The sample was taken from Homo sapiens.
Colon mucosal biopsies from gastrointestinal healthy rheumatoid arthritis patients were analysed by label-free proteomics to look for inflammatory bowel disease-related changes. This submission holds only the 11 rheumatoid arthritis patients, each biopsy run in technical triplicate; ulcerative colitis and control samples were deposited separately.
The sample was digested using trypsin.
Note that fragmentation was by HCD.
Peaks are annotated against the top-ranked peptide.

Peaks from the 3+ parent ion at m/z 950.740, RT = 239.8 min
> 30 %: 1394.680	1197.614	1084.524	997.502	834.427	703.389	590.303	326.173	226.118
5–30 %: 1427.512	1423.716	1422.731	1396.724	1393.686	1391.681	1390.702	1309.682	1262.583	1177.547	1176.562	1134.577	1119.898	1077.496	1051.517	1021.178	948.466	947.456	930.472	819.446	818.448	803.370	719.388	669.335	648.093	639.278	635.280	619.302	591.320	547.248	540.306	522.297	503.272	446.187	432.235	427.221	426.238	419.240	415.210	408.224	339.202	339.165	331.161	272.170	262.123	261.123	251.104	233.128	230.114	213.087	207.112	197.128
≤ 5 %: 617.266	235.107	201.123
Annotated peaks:
mz,ion
432.235,y3 +WAR
503.272,y4 +A
590.303,y5 +S
703.389,y6 +I
834.427,y7 +M
997.502,y8 +Y
1084.524,y9 +S
1197.614,y10 +I
1422.731,y12 +PQ
230.114,b2 +TQ
331.161,b3 +T
446.187,b4 +D
415.210,y3-17
213.087,b2-17
201.123,int. IS
226.118,int. PQ
251.104,int. SY
339.202,int. PQI
426.238,int. PQIS
Top hit: TQTDFNDMEDDDPQISYMISAWAR at M+1
Probability correct: 0.85
Chemical formula: C121H177N31O45S2 | Observed mass: 2849.198 Da (M+1 peak)